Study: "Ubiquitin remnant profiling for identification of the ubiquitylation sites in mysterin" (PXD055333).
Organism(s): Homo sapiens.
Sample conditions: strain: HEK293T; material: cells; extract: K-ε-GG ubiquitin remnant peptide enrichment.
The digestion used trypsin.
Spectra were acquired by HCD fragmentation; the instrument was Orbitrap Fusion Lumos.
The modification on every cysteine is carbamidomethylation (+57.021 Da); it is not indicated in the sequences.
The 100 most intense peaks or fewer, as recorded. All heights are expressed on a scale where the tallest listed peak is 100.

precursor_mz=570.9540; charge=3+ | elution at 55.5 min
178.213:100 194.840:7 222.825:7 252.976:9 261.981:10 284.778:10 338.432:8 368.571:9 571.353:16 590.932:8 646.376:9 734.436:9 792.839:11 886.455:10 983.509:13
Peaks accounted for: 886.455 -> y6, 983.509 -> y7
Call: (+42.01)-ADEEKLPPGWEK(+114.04)R (prob. 0.60)